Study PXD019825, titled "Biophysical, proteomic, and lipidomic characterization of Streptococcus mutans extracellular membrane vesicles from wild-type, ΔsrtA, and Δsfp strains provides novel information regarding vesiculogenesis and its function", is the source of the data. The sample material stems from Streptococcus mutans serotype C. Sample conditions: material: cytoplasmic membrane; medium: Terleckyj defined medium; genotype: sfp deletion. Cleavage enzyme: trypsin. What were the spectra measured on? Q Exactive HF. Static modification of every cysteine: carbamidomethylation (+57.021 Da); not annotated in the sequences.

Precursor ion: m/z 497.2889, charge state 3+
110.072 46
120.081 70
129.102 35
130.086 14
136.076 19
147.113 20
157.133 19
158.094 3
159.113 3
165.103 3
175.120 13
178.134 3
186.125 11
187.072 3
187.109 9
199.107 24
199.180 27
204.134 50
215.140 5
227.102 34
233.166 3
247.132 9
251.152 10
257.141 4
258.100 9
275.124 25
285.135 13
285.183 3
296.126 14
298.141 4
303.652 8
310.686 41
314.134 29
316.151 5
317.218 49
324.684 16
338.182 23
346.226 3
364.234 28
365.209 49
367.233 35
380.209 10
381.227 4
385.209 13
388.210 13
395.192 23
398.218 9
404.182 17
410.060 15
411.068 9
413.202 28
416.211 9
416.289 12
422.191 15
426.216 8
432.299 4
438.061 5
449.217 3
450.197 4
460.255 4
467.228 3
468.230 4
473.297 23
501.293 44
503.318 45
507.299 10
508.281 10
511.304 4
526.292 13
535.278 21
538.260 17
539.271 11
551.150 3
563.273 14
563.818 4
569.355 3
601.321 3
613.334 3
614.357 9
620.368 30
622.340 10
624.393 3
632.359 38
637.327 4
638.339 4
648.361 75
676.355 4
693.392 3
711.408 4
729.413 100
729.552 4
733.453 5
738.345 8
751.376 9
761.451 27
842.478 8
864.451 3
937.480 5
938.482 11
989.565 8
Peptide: LLHHFLPESVLGK, probability 0.99
Mods: none; Molecular formula: C71H112N18O17; Monoisotopic mass: 1488.8453 Da; Precursor mass error: -0.3 ppm; Bonds covered: 10 of 12; Protein match: Aquaporin family protein (IGS65_005880, A0AAX1K0R9); Taxon: Streptococcus mutans; Observed mass: 1488.845 Da
Interpreted peaks: 110.072 = H immonium, 120.081 = F immonium, 129.102 = y1-H2O, 130.086 = y1-NH3, 147.113 = y1, 159.113 = y3^2, 186.125 = y2-H2O, 187.109 = y2-NH3, 199.107 = int PE-CO, 199.180 = a2, 204.134 = y2, 227.102 = int PE, 247.132 = int HH-CO, 251.152 = b4^2, 257.141 = int HF-CO, 275.124 = int HH, 285.135 = int HF, 296.126 = int PES-H2O, 298.141 = int ESV-H2O, 314.134 = int PES, 316.151 = int ESV, 317.218 = y3, 324.684 = b5^2, 346.226 = b3-H2O, 364.234 = b3, 365.209 = y7^2, 381.227 = b6^2, 388.210 = int LHH, 398.218 = int HFL, 413.202 = int PESV, 416.289 = y4, 422.191 = int HHF, 473.297 = a4, 501.293 = b4, 503.318 = y5, 535.278 = int LHHF, 563.818 = y10^2, 620.368 = a5, 632.359 = y6, 648.361 = b5, 711.408 = y7-H2O, 729.413 = y7, 733.453 = a6, 761.451 = b6, 989.565 = y9